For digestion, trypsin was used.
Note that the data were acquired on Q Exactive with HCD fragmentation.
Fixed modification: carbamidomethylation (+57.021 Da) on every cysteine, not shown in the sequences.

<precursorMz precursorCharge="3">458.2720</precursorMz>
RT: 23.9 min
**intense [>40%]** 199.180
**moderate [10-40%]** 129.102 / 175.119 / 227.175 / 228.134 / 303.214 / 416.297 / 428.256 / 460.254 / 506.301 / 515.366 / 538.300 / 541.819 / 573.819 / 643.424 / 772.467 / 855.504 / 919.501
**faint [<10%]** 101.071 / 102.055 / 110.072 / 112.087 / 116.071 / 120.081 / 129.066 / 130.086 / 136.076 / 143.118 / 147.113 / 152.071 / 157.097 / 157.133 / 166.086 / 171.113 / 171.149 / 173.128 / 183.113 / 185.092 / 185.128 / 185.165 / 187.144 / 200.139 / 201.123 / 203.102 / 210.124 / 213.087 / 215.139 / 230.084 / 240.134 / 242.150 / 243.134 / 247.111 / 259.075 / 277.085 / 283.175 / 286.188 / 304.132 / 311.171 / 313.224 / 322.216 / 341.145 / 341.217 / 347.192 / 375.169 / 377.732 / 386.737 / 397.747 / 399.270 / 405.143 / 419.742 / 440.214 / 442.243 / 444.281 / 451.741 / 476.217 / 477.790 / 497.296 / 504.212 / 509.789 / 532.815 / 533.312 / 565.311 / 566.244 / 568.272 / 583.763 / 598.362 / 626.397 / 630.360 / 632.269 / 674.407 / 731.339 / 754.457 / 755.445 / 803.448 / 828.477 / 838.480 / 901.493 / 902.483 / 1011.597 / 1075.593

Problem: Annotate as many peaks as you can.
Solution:
y1 175.119
y2 303.214
y3 416.297
y4 515.366
y5 643.424
y5++ 322.216
y6 772.467
y6++ 386.737
y7 919.501
y7++ 460.254
y8++ 509.789
y9 1075.593
y9++ 538.300
y10++ 573.819
y11++ 630.360
b2 227.175
y2-NH3 286.188
y3-NH3 399.270
y3-NH3++ 200.139
y5-NH3 626.397
y6-H2O 754.457
y6-NH3 755.445
y6-H2O++ 377.732
y7-CH4SO 855.504
y7-H2O 901.493
y7-NH3 902.483
y7-CH4SO++ 428.256
y7-NH3++ 451.741
y8-CH4SO++ 477.790
y9-CH4SO 1011.597
y9-CH4SO++ 506.301
y10-CH4SO++ 541.819
y10-NH3++ 565.311
y11-CH4SO++ 598.362
a2 199.180
int AG 129.066
int GV-CO 129.102
int GV 157.097
int LA-CO 157.133
int LA 185.128
int QV 228.134
int LAG 242.150
int VM(ox) 247.111
int M(ox)E-H2O 259.075
int M(ox)E 277.085
int GVM(ox) 304.132
int QVI 341.217
int AGVM(ox) 375.169
int M(ox)EQ 405.143
int VM(ox)EQ 504.212
Q immonium 101.071
E immonium 102.055
R-NH3 immonium 112.087

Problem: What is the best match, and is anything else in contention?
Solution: LLAGVM(ox)EQVIKR, high, 99%

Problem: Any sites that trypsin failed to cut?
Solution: Count: 1. Location: after K11.